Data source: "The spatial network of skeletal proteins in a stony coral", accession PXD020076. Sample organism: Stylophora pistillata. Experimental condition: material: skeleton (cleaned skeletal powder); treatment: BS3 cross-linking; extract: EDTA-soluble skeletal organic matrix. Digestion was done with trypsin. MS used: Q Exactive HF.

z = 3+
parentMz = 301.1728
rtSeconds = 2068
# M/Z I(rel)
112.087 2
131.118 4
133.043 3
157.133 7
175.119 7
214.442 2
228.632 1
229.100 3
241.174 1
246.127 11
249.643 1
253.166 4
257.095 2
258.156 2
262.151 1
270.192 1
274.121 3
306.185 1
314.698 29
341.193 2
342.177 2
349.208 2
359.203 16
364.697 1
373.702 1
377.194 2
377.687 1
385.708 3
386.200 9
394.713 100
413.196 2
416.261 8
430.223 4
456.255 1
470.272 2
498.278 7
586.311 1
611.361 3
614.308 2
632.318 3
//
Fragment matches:
y(1)+ +R: 175.12
y(3)+ +AP[+15.9949]: 359.20
y(5)++ +RL: 314.70
y(6)++ +C[+57.0215]: 394.71
b(2)+ +LC[+57.0215]: 274.12
b(3)+ +R: 430.22
y(3)-H2O+: 341.19
y(3)-NH3+: 342.18
y(5)-NH3+: 611.36
y(5)-NH3++: 306.19
y(6)-NH3++: 386.20
b(3)-NH3+: 413.20
a(2)+: 246.13
int(RL): 270.19
Imm-R-NH3: 112.09
Imm-C(cam): 133.04
Ranked matches:
- LC[+57.0215]RLAP[+15.9949]R, favoured, 70%